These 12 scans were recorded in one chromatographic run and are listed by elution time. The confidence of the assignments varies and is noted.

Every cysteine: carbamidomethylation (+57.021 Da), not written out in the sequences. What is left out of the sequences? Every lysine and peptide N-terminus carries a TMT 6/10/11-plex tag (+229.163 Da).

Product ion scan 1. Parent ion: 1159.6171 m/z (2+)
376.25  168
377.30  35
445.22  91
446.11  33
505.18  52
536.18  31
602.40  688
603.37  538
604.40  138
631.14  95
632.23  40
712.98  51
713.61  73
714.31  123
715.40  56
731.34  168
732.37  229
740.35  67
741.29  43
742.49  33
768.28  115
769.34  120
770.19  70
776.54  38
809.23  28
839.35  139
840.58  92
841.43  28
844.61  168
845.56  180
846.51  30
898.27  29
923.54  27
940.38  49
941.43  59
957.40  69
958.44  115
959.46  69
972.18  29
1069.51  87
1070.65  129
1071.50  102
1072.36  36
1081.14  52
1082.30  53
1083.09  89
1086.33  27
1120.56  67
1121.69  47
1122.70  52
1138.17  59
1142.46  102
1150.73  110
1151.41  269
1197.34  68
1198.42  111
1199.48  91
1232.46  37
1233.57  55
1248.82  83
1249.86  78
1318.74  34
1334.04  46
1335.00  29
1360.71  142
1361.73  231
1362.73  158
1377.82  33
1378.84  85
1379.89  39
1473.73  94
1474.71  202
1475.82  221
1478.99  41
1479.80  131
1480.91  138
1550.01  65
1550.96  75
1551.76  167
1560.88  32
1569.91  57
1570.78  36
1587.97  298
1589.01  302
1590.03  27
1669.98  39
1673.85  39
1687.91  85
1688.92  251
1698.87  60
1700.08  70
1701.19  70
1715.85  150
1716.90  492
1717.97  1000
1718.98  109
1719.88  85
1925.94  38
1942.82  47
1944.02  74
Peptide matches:
1. TNWHATEQ[Deamidated]YIIEPEK (0.65)
2. TNWHATEQYIIEPEK at M+1 (0.20)
Either deamidation, or the instrument picked a heavier isotope.
Peak labels for the leading candidate: 376.25 [y1] | 505.18 [y2] | 602.40 [y3] | 731.34 [y4] | 844.61 [y5] | 1120.56 [y7] | 1378.84 [y9] | 1479.80 [y10] | 1550.96 [y11] | 1687.91 [y12] | 445.22 [b2] | 631.14 [b3] | 768.28 [b4] | 839.35 [b5] | 1069.51 [b7] | 1198.42 [b8] | 1361.73 [b9] | 1474.71 [b10] | 1587.97 [b11] | 1716.90 [b12] | 1942.82 [b14] | 714.31 [y4-NH3] | 1360.71 [y9-H2O] | 1669.98 [y12-H2O] | 923.54 [b6-NH3] | 1569.91 [b11-H2O] | 1698.87 [b12-H2O] | 1925.94 [b14-NH3] | 1688.92 [a12] | 1150.73 [precursor-H2O 2+] | 377.30 [y1 13C] | 446.11 [b2 13C] | 632.23 [b3 13C] | 715.40 [y4-NH3 13C] | 1121.69 [y7 13C] | 1199.48 [b8 13C] | 1362.73 [b9 13C] | 1379.89 [y9 13C] | 1475.82 [b10 13C] | 1480.91 [y10 13C] | 1589.01 [b11 13C]

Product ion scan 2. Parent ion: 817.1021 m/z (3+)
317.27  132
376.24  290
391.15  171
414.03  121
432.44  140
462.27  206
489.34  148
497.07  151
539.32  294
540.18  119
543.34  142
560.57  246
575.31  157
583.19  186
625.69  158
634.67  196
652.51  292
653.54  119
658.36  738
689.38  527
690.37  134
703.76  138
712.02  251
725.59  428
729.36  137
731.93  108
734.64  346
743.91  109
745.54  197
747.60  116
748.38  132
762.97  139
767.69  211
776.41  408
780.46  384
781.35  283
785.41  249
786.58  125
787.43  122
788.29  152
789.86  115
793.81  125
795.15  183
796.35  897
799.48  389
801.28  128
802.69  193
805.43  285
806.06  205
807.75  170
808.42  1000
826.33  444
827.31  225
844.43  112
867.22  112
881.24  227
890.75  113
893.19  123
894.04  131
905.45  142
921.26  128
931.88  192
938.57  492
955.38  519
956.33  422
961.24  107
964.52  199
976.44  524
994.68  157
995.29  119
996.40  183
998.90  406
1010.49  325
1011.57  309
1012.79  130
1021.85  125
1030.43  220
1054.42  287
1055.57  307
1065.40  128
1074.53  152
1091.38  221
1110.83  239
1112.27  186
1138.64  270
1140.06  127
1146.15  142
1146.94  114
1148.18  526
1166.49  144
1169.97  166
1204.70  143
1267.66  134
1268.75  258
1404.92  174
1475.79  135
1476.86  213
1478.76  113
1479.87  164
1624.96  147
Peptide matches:
1. PVLLQTEQEQVEHNLASER (0.99)
Mods: only the fixed ones | Formula: C102[13C]4H174N29[15N]O36
Peak labels: 391.15 [y3] | 462.27 [y4] | 575.31 [y5] | 689.38 [y6] | 826.33 [y7] | 955.38 [y8] | 1054.42 [y9] | 539.32 [b3] | 652.51 [b4] | 780.46 [b5] | 1010.49 [b7] | 1138.64 [b8] | 1267.66 [b9] | 748.38 [b11 2+] | 881.24 [b13 2+] | 994.68 [b15 2+] | 540.18 [b3 13C] | 653.54 [b4 13C] | 690.37 [y6 13C] | 827.31 [y7 13C]

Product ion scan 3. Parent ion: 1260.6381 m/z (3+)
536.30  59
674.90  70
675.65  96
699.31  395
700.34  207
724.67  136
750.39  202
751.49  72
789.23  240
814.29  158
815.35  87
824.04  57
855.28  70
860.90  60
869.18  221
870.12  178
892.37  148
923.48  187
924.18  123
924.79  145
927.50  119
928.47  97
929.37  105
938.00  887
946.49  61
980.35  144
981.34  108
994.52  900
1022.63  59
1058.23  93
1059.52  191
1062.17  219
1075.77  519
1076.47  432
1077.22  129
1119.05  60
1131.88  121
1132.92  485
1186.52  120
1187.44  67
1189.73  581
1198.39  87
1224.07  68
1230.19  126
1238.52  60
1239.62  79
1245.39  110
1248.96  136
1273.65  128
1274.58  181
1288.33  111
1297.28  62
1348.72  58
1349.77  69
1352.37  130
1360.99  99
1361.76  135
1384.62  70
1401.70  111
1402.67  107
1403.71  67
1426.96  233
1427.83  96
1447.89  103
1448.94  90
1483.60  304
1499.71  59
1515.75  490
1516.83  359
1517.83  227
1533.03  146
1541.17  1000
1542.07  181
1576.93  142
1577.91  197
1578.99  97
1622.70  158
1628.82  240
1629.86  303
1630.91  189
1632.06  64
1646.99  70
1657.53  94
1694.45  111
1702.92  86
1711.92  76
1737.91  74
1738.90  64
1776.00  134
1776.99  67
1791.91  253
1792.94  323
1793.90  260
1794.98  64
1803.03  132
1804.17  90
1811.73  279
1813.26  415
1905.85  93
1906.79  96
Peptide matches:
1. YKPVCN[Deamidated]QVECHLYLNQSQMLDYCK at M+1 (0.60)
2. YKPVCNQ[Deamidated]VECHLYLNQSQMLDYCK at M+1 (0.25)
Peak labels for the leading candidate: 536.30 [y2] | 699.31 [y3] | 814.29 [y4] | 927.50 [y5] | 1186.52 [y7] | 1273.65 [y8] | 1401.70 [y9] | 1515.75 [y10] | 1628.82 [y11] | 1791.91 [y12] | 946.49 [b4] | 1349.77 [b7] | 1577.91 [b9] | 1737.91 [b10] | 938.00 [b11 2+] | 994.52 [b12 2+] | 1075.77 [b13 2+] | 1132.92 [b14 2+] | 1189.73 [b15 2+] | 1297.28 [b17 2+] | 1426.96 [b19 2+] | 1483.60 [b20 2+] | 1541.17 [b21 2+] | 1384.62 [y9-NH3] | 1288.33 [b17-H2O 2+] | 1352.37 [b18-H2O 2+] | 700.34 [y3 13C] | 815.35 [y4 13C] | 1187.44 [y7 13C] | 1402.67 [y9 13C] | 1516.83 [y10 13C] | 1578.99 [b9 13C] | 1629.86 [y11 13C] | 1738.90 [b10 13C] | 1792.94 [y12 13C]

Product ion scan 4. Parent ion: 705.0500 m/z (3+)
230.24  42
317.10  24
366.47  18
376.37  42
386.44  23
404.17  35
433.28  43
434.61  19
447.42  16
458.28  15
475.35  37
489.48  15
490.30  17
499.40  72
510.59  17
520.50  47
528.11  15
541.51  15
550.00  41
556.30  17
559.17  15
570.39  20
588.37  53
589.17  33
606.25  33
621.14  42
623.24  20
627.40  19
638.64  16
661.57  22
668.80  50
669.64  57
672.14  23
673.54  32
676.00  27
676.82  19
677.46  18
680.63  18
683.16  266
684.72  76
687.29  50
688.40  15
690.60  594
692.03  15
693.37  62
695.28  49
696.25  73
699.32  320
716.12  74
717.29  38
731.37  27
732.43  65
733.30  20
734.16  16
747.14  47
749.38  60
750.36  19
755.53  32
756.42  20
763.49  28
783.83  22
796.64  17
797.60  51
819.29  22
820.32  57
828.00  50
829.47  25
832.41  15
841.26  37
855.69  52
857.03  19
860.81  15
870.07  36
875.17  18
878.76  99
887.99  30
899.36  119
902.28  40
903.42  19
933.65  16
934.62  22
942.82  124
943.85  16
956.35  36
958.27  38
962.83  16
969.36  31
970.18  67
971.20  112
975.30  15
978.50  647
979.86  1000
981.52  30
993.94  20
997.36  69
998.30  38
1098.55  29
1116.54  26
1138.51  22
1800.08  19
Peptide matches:
1. SSALQWLTPEQTSGK plus a sodium ion in place of a proton (+21.982 Da), site not determined (0.90)
Peak labels: 433.28 [y2] | 749.38 [y5] | 997.36 [y7] | 606.25 [y9 2+] | 763.49 [y11 2+] | 899.36 [y14 2+] | 317.10 [b1] | 404.17 [b2] | 475.35 [b3] | 588.37 [b4] | 902.28 [b6] | 1116.54 [b8] | 683.16 [b10 2+] | 731.37 [y5-H2O] | 690.60 [y10-H2O 2+] | 750.36 [y5 13C] | 903.42 [b6 13C] | 998.30 [y7 13C]

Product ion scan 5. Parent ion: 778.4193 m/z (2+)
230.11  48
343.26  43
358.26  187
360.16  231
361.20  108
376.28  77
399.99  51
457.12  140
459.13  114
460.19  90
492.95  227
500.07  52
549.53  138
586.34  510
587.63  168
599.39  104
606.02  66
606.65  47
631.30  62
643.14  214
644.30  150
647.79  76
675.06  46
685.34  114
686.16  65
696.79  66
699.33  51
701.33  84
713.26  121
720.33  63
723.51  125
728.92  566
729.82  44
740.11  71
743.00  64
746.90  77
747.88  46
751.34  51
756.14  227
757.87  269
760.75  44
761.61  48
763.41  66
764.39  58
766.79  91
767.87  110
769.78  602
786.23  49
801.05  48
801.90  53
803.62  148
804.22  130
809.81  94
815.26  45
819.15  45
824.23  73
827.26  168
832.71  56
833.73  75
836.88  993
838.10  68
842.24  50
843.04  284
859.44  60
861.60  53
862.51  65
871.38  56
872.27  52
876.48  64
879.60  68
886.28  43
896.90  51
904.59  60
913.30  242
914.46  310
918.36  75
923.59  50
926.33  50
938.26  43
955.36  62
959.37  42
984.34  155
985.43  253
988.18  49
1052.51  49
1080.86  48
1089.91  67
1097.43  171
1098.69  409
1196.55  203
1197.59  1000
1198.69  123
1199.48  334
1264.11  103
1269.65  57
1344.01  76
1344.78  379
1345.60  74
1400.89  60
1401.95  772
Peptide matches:
1. QPTELDALVFGH (0.75)
Peak labels: 360.16 [y3] | 459.13 [y4] | 643.14 [y6] | 871.38 [y8] | 358.26 [b1] | 685.34 [b4] | 913.30 [b6] | 984.34 [b7] | 1097.43 [b8] | 1196.55 [b9] | 686.16 [b4 13C]

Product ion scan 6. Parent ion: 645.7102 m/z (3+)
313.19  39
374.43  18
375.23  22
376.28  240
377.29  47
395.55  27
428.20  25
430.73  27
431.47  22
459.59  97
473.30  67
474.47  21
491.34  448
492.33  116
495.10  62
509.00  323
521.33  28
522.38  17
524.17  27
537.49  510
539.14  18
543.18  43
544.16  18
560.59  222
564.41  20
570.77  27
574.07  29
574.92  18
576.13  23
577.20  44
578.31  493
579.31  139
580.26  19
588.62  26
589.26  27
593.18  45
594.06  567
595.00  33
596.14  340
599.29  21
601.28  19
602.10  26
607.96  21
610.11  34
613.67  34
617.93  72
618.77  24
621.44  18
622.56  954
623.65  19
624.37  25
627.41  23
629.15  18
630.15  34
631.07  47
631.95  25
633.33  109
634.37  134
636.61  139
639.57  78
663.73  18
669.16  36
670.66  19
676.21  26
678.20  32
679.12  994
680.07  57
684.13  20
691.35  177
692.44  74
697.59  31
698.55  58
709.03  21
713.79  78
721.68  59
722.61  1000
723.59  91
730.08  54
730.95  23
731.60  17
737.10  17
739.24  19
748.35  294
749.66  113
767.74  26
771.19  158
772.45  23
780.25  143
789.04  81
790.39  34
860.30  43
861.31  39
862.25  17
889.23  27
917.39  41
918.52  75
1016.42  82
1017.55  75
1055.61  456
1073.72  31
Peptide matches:
1. GQNFIAGVGLGISDK at M+1 (0.99)
Mods: only the fixed ones | Formula: C81[13C]8H146N20[15N]2O25
Peak labels: 376.28 [y1] | 491.34 [y2] | 578.31 [y3] | 691.35 [y4] | 748.35 [y5] | 918.52 [y7] | 917.39 [b7] | 1016.42 [b8] | 509.00 [b8 2+] | 537.49 [b9 2+] | 594.06 [b10 2+] | 622.56 [b11 2+] | 679.12 [b12 2+] | 722.61 [b13 2+] | 780.25 [b14 2+] | 459.59 [b7 2+ or y7 2+] | 377.29 [y1 13C] | 492.33 [y2 13C] | 579.31 [y3 13C] | 692.44 [y4 13C]

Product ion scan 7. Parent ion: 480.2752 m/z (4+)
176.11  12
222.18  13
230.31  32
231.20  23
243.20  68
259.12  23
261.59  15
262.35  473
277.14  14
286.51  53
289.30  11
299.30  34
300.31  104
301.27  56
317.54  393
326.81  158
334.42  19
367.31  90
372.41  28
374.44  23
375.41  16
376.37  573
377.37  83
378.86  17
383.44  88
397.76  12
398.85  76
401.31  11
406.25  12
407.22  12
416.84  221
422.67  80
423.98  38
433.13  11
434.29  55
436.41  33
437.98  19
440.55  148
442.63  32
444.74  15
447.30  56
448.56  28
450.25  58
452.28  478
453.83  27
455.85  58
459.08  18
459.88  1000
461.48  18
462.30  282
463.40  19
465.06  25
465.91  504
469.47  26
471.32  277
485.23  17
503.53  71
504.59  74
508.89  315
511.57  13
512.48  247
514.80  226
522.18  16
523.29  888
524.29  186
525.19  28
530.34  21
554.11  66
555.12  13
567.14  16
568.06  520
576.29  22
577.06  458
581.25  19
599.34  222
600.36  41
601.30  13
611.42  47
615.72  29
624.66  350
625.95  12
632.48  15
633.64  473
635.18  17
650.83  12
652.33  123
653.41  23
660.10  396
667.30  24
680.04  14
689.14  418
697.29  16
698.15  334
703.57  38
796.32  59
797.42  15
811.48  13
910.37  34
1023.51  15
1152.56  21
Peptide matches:
1. APNSPDVLEIEFK at M+1 (0.99)
Mods: only the fixed ones | Formula: C82[13C]8H143N17[15N]2O26
Peak labels: 376.37 [y1] | 523.29 [y2] | 262.35 [y2 2+] | 652.33 [y3] | 326.81 [y3 2+] | 383.44 [y4 2+] | 504.59 [y6 2+] | 554.11 [y7 2+] | 611.42 [y8 2+] | 660.10 [y9 2+] | 703.57 [y10 2+] | 599.34 [b4] | 300.31 [b4 2+] | 910.37 [b7] | 455.85 [b7 2+] | 1152.56 [b9] | 577.06 [b9 2+] | 633.64 [b10 2+] | 698.15 [b11 2+] | 568.06 [b9-H2O 2+] | 624.66 [b10-H2O 2+] | 689.14 [b11-H2O 2+] | 512.48 [b8 2+ or b3] | 377.37 [y1 13C] | 524.29 [y2 13C] | 600.36 [b4 13C] | 653.41 [y3 13C]

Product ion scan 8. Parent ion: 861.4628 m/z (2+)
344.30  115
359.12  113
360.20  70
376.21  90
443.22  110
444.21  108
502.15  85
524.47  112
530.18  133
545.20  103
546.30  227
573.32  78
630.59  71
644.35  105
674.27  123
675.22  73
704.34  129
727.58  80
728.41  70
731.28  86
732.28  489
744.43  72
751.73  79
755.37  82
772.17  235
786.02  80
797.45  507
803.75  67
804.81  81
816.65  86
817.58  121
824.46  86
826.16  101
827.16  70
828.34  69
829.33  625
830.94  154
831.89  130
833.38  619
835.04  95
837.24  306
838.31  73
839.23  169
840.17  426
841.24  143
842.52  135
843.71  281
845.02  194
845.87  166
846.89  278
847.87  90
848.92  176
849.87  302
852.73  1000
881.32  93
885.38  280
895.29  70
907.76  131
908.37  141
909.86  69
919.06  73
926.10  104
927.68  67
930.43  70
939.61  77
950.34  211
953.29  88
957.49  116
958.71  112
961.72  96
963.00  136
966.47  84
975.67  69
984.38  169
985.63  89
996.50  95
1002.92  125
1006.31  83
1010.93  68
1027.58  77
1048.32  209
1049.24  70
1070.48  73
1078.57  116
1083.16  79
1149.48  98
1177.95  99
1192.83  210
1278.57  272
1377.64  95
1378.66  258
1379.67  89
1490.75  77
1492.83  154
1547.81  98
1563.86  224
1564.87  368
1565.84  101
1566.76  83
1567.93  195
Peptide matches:
1. NWNQLYTEVLGR (0.99)
Mods: only the fixed ones | Formula: C75[13C]4H121N20[15N]O22
Peak labels: 573.32 [y5] | 674.27 [y6] | 837.24 [y7] | 950.34 [y8] | 1078.57 [y9] | 1378.66 [y11] | 344.30 [b1] | 530.18 [b2] | 644.35 [b3] | 772.17 [b4] | 885.38 [b5] | 1048.32 [b6] | 1149.48 [b7] | 1278.57 [b8] | 1377.64 [b9] | 1490.75 [b10] | 1547.81 [b11] | 755.37 [b4-NH3] | 502.15 [a2] | 744.43 [a4] | 852.73 [precursor-H2O 2+] | 838.31 [y7 13C] | 1049.24 [b6 13C] | 1379.67 [y11 13C]

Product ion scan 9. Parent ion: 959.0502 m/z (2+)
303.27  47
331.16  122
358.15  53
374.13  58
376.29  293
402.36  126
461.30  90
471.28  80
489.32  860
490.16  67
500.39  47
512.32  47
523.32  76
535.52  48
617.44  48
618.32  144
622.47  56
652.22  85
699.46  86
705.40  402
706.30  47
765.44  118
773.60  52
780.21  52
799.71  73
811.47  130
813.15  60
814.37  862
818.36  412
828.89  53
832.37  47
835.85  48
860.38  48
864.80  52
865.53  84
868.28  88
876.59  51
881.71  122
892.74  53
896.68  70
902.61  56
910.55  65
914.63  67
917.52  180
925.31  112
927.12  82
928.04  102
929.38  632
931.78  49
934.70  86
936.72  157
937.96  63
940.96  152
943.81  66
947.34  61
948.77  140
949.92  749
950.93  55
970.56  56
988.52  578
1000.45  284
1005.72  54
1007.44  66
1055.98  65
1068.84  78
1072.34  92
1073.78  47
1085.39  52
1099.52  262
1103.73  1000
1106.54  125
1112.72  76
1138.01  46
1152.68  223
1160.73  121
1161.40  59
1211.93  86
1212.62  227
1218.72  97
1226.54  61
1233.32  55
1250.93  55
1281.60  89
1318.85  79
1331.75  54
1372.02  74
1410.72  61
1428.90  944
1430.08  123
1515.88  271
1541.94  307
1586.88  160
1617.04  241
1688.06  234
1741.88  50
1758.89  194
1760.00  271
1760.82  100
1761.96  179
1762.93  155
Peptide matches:
1. TASPLDDAVLSELK (0.99)
Mods: only the fixed ones | Formula: C79[13C]8H147N17[15N]2O28
Peak labels: 376.29 [y1] | 618.32 [y3] | 705.40 [y4] | 818.36 [y5] | 917.52 [y6] | 988.52 [y7] | 1103.73 [y8] | 1218.72 [y9] | 1331.75 [y10] | 1428.90 [y11] | 1515.88 [y12] | 1586.88 [y13] | 331.16 [b1] | 402.36 [b2] | 699.46 [b5] | 814.37 [b6] | 929.38 [b7] | 1000.45 [b8] | 1099.52 [b9] | 1212.62 [b10] | 1541.94 [b13] | 358.15 [y1-H2O] | 970.56 [y7-H2O] | 1281.60 [b11-H2O] | 303.27 [a1] | 374.13 [a2] | 461.30 [a3] | 489.32 [y2 or b3] | 949.92 [precursor-H2O 2+] | 706.30 [y4 13C] | 1430.08 [y11 13C]

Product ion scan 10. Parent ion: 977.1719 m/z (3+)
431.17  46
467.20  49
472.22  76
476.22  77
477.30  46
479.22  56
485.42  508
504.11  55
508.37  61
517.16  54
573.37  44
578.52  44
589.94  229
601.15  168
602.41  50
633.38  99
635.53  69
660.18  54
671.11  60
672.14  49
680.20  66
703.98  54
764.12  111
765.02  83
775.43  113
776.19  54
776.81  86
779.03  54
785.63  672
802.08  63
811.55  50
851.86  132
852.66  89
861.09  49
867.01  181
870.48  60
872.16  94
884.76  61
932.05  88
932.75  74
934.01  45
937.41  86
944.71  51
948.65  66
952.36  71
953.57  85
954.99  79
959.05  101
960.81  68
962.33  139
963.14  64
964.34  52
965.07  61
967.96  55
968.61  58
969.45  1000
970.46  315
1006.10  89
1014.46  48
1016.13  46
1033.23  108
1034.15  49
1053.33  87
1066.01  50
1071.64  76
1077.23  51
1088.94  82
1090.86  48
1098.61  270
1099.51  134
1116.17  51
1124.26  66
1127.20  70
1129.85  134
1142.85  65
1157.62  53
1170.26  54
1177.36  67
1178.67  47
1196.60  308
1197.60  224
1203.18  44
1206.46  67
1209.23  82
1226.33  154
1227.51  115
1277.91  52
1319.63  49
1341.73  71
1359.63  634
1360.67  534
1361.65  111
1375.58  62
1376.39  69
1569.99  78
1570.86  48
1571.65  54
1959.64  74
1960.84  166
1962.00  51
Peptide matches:
1. VFPGCAATYYPFVQEPPAAEQK at M+1 (0.99)
Mods: only the fixed ones | Formula: C131[13C]8H204N28[15N]2O37S
Peak labels: 633.38 [y3] | 775.43 [y5] | 969.45 [y7] | 485.42 [y7 2+] | 1098.61 [y8] | 785.63 [y12 2+] | 867.01 [y13 2+] | 948.65 [y14 2+] | 476.22 [b2] | 573.37 [b3] | 1196.60 [b9] | 1359.63 [b10] | 851.86 [b13 2+] | 602.41 [a4] | 970.46 [y7 13C] | 1099.51 [y8 13C] | 1197.60 [b9 13C] | 1360.67 [b10 13C]

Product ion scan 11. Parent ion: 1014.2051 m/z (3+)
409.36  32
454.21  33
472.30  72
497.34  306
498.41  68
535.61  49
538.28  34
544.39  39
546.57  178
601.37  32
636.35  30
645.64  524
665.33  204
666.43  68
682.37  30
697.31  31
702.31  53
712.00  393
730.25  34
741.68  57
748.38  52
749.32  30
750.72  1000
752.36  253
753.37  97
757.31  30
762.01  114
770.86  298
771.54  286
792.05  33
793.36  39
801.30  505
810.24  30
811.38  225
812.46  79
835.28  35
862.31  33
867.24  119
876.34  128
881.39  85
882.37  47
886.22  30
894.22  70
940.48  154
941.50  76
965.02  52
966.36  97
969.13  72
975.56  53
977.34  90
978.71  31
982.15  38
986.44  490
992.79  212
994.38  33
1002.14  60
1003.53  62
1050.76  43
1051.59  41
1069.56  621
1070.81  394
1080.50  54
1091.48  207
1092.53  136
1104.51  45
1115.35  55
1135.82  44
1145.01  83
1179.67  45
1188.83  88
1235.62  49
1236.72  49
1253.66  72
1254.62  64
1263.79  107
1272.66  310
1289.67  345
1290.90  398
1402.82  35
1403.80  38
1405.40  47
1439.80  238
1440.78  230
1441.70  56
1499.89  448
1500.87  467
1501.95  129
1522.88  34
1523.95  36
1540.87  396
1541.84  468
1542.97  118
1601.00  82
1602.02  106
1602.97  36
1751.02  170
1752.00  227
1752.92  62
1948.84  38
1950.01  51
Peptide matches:
1. VQSPAVEEPSWTPLPTPLESPAPPAGR at M+1 (0.99)
Mods: only the fixed ones | Formula: C135[13C]4H216N33[15N]O42
Peak labels: 497.34 [y5] | 665.33 [y7] | 752.36 [y8] | 881.39 [y9] | 994.38 [y10] | 1091.48 [y11] | 546.57 [y11 2+] | 1289.67 [y13] | 645.64 [y13 2+] | 1402.82 [y14] | 1499.89 [y15] | 750.72 [y15 2+] | 1601.00 [y16] | 801.30 [y16 2+] | 894.22 [y17 2+] | 986.44 [y19 2+] | 1050.76 [y20 2+] | 544.39 [b3] | 811.38 [b6] | 940.48 [b7] | 1069.56 [b8] | 1253.66 [b10] | 1439.80 [b11] | 1540.87 [b12] | 770.86 [b12 2+] | 1751.02 [b14] | 876.34 [b14 2+] | 1948.84 [b16] | 1145.01 [b19 2+] | 1272.66 [b22 2+] | 1235.62 [b10-H2O] | 867.24 [b14-H2O 2+] | 498.41 [y5 13C] | 666.43 [y7 13C] | 753.37 [y8 13C] | 812.46 [b6 13C] | 882.37 [y9 13C] | 941.50 [b7 13C] | 1092.53 [y11 13C] | 1254.62 [b10 13C] | 1403.80 [y14 13C] | 1440.78 [b11 13C] | 1500.87 [y15 13C] | 1541.84 [b12 13C] | 1752.00 [b14 13C] | 1950.01 [b16 13C]

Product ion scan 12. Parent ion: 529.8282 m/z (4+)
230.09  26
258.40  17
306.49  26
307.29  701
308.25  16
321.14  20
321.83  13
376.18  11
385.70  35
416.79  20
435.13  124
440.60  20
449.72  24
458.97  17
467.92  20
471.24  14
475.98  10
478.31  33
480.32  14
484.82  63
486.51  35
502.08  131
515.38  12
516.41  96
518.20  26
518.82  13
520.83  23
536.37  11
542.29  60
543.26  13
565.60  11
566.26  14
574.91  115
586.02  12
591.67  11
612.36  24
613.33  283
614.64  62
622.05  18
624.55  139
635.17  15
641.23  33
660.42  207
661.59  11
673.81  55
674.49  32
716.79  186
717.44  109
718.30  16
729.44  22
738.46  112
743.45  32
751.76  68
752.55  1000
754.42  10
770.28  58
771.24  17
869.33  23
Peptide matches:
1. LQAVEVVITHLAPGT[Dehydrated]K (0.90)
Mods: dehydration on T15 | Formula: C92[13C]8H168N22[15N]2O25
Peak labels: 230.09 [y2 2+] | 516.41 [y3] | 613.33 [y4] | 307.29 [y4 2+] | 467.92 [y7 2+] | 518.20 [y8 2+] | 574.91 [y9 2+] | 624.55 [y10 2+] | 673.81 [y11 2+] | 738.46 [y12 2+] | 542.29 [b3] | 641.23 [b4] | 770.28 [b5] | 869.33 [b6] | 435.13 [b6 2+] | 660.42 [b10 2+] | 716.79 [b11 2+] | 752.55 [b12 2+] | 543.26 [b3 13C] | 771.24 [b5 13C]

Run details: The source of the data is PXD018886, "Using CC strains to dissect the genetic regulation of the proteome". The sample material stems from Mus musculus. Sample conditions: material: liver; strain: Collaborative Cross inbred strains (mixed); mixed: 10 Collaborative Cross mice of both sexes plus pooled reference channel. Digestion of the proteins employed trypsin. Setup: Orbitrap Fusion Lumos, CID. Fragment tolerance: 0.5 m/z.